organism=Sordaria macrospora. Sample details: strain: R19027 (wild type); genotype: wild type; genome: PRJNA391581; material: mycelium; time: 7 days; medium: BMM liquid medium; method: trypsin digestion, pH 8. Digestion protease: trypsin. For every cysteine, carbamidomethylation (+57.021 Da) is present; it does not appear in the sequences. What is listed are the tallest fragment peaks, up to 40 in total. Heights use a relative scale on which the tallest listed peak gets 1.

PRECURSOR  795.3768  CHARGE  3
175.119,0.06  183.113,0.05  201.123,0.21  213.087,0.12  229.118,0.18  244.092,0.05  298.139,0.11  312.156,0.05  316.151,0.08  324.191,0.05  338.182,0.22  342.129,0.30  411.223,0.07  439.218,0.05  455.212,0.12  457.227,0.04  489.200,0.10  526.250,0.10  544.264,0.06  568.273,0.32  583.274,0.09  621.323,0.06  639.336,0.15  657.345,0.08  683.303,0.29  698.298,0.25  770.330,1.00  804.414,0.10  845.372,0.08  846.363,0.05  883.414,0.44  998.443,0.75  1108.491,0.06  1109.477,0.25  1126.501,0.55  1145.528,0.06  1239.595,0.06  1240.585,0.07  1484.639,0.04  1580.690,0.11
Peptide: EVLDSIFPDEIQDISDTEYR (0.99)
Elemental formula: C104H158N24O40
Error: +0.8 ppm
Cleavages seen: 14 of 19
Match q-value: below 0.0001
Source protein: RWD domain-containing protein (SMACR_04245, A0A8S8ZSG6)
Measured neutral mass: 2383.109 Da
Order not fixed by the main ion series: E1-V2, L3-D4, P8-E10, T17-E18
Fragment assignments:
175.119,y1+ +R
338.182,y2+ +Y
568.273,y4+ +TE
683.303,y5+ +D
770.330,y6+ +S
883.414,y7+ +I
998.443,y8+ +D
1126.501,y9+ +Q
1239.595,y10+ +I
229.118,b2+ +EV
457.227,b4+ +LD
544.264,b5+ +S
657.345,b6+ +I
804.414,b7+ +F
1145.528,b10+ +PDE
1108.491,y9-H2O+
1109.477,y9-NH3+
324.191,b3-H2O+
439.218,b4-H2O+
526.250,b5-H2O+
639.336,b6-H2O+
201.123,a2+
213.087,internal PD
244.092,internal QD
298.139,internal LDS-H2O
316.151,internal LDS
342.129,internal PDE
455.212,internal PDEI
489.200,internal FPDE
583.274,internal PDEIQ
698.298,internal PDEIQD